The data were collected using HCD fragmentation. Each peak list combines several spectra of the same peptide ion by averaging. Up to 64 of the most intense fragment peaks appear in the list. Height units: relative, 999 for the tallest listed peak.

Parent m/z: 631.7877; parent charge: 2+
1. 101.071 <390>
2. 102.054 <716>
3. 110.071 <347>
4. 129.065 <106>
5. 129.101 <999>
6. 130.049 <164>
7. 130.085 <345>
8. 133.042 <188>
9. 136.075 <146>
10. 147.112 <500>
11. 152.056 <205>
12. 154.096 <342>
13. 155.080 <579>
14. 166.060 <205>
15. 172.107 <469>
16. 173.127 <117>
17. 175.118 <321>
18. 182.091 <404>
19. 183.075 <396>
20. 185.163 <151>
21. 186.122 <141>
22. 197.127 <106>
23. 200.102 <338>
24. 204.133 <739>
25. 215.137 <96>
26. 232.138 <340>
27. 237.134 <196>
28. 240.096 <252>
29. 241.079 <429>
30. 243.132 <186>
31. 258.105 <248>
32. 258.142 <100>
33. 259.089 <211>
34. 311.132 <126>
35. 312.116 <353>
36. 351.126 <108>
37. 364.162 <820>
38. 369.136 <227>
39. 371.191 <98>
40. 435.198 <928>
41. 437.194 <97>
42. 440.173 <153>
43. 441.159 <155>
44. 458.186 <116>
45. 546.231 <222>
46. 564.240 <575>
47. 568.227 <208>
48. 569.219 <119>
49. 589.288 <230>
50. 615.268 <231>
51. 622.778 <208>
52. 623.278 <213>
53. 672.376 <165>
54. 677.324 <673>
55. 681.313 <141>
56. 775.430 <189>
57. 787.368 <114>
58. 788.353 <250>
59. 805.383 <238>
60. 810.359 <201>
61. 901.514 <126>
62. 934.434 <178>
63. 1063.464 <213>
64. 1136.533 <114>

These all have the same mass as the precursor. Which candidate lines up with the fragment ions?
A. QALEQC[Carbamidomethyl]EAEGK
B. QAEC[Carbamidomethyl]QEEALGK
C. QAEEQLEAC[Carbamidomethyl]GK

Answer C: QAEEQLEAC[Carbamidomethyl]GK. Number of matched b and y ions: 4 for A, 5 for B and 10 for C.

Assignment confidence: 99%
Marked peaks: {"y_1": 147.112, "y_2": 204.133, "y_3": 364.162, "y_4": 435.198, "y_5": 564.240, "y_6": 677.324, "y_7": 805.383, "y_9": 1063.464, "b_2": 200.102, "b_4": 458.186, "y_1-H2O": 129.101, "y_1-NH3": 130.085, "y_2-H2O": 186.122, "y_5-H2O": 546.231, "y_7-H2O": 787.368, "y_7-NH3": 788.353, "b_2-H2O": 182.091, "b_2-NH3": 183.075, "b_3-H2O": 311.132, "b_3-NH3": 312.116, "b_4-H2O": 440.173, "b_4-NH3": 441.159, "b_5-H2O": 568.227, "b_5-NH3": 569.219, "b_6-H2O": 681.313, "b_7-H2O": 810.359, "a_1": 101.071, "a_2": 172.107, "precursor-H2O²⁺": 622.778, "int LE-CO": 215.137, "int EQ-H2O": 240.096, "int EE-H2O": 241.079, "int LE": 243.132, "int EQ": 258.105, "int EE": 259.089, "int EQL": 371.191, "E immonium": 102.054, "C(cam) immonium": 133.042, "precursor-H2O²⁺ isotope": 623.278}